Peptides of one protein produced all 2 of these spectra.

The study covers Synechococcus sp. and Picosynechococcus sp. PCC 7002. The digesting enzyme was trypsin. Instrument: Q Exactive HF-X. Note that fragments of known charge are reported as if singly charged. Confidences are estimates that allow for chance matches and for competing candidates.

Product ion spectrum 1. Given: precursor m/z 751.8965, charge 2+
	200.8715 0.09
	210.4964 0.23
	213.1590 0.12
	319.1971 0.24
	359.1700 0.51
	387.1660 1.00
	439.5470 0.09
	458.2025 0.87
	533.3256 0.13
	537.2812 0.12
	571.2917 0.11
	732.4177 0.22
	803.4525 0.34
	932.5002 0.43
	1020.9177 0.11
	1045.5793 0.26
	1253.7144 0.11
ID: [Gln->pyro-Glu]-QGAFALEAAQTLTAK
Match probability: 0.99
Explained peaks: 319.1971 -> y3 | 533.3256 -> y5 | 732.4177 -> y7 | 803.4525 -> y8 | 932.5002 -> y9 | 1045.5793 -> y10 | 387.1660 -> b4 | 458.2025 -> b5 | 571.2917 -> b6 | 359.1700 -> a4

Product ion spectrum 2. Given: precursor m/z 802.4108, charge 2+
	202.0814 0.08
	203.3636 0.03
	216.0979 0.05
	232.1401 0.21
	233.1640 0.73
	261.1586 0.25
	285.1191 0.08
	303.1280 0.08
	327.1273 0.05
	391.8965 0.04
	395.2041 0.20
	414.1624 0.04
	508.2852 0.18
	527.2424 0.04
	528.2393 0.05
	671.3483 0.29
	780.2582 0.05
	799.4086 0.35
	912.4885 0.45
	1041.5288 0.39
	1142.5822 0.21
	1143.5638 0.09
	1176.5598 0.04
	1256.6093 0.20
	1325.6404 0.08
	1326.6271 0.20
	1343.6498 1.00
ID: FLSNTELQYLYGR
Match probability: 0.99
Explained peaks: 232.1401 -> y2 | 395.2041 -> y3 | 508.2852 -> y4 | 671.3483 -> y5 | 799.4086 -> y6 | 912.4885 -> y7 | 1041.5288 -> y8 | 1142.5822 -> y9 | 1256.6093 -> y10 | 1343.6498 -> y11 | 261.1586 -> b2 | 1325.6404 -> y11-H2O | 1326.6271 -> y11-NH3 | 233.1640 -> a2 | 202.0814 -> int SN | 216.0979 -> int NT | 285.1191 -> int SNT-H2O | 303.1280 -> int SNT

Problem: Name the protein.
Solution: C-phycocyanin subunit alpha (cpcA, P03943, Picosynechococcus sp.).

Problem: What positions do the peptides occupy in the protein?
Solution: FLSNTELQYLYGR (18-30), QGAFALEAAQTLTAK (33-47).

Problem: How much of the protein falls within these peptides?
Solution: Of the 162 residues in the protein, the peptides cover 28, or 17%.